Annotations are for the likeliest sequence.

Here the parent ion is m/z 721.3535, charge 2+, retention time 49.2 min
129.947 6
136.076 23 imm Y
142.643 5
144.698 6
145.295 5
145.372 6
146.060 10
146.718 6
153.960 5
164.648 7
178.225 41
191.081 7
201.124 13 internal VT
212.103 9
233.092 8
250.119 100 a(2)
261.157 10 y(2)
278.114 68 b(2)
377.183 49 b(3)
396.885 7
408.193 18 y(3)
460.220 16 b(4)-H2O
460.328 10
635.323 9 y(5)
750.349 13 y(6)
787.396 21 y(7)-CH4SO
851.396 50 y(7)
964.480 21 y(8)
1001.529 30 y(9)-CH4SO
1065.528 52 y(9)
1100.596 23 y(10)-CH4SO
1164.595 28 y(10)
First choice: NYVTITDNLM[+15.9949]NK, 99%
PTMs: oxidation on M10
Theoretical neutral mass: 1440.6919 Da
Mass error: +0.4 ppm
Matched intensity: 80%
Bond coverage: 8 of 11
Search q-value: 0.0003
Protein match: Probable ATP-dependent 6-phosphofructokinase (PBANKA_0816400, A0A509AID9)
Residues: 188-199
Species: Plasmodium berghei
Neutral mass: 1440.692 Da
Residues the ladder does not order: N1-Y2, N8-L9, N11-K12

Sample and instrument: The specimen is from Plasmodium berghei ANKA. The study examines how the cGMP-dependent protein kinase PKG controls calcium signals in malaria parasites through its partner protein ICM1. Phosphoproteomic analysis in Plasmodium berghei gametocytes maps a densely phosphorylated ICM1 region whose phosphorylation depends on PKG activity. The sample: strain: ANKA. The digest was prepared with trypsin. MS instrument: Orbitrap Fusion Lumos.